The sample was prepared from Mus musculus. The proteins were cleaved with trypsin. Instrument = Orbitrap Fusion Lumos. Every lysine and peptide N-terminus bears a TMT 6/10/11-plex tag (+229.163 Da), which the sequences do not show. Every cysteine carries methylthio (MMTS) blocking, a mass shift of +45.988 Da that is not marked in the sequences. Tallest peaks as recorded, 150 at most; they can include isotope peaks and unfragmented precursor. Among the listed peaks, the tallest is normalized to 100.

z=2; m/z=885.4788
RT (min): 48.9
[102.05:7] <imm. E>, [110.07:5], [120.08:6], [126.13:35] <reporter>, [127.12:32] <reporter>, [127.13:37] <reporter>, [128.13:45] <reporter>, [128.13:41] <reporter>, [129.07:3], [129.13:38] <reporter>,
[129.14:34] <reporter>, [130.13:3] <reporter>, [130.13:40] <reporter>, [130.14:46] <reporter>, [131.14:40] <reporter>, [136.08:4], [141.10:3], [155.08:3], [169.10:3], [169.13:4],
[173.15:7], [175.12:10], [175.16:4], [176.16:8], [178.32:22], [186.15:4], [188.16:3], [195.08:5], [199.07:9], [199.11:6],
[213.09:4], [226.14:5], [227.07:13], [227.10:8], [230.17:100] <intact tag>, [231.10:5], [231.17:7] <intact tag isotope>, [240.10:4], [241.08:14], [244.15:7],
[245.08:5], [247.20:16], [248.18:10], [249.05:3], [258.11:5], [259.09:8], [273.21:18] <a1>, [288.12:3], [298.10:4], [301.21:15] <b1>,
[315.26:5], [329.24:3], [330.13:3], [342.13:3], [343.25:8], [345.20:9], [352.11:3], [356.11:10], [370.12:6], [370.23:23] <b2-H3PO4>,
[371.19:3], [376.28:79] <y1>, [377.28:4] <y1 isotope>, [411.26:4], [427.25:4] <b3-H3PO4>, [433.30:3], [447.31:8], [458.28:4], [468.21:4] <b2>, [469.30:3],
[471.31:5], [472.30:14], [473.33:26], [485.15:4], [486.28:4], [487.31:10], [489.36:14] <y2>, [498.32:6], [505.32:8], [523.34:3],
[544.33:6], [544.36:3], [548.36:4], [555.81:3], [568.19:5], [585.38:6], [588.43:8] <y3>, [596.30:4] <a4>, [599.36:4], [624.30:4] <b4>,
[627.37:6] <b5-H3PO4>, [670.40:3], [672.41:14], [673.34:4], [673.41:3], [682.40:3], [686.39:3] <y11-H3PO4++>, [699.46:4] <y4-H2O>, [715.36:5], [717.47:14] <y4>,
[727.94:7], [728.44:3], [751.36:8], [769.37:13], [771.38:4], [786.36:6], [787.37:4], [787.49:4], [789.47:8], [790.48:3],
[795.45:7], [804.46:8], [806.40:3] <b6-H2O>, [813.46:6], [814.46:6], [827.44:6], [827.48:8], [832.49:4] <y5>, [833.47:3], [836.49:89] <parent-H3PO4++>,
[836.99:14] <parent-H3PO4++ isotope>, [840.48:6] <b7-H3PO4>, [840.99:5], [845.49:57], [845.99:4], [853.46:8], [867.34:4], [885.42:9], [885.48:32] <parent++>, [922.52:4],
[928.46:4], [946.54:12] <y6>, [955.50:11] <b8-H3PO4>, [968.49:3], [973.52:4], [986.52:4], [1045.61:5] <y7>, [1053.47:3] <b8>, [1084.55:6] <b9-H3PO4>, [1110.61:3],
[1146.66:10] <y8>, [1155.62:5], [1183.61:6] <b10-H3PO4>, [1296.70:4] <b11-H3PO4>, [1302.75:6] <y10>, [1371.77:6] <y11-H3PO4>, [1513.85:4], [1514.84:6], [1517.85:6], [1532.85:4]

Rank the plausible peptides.
1) AS[+79.9663]GVTVNDEVIK, 0.99

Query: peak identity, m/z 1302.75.
mz=1302.75; ion=y10; description=the last 10 residues (GVTVNDEVIK), charge 1+

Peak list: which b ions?
b1, b2, b4 and b8.

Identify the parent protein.
Cofilin-2 (Cfl2, P45591), residues 2 to 13.

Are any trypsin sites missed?
No.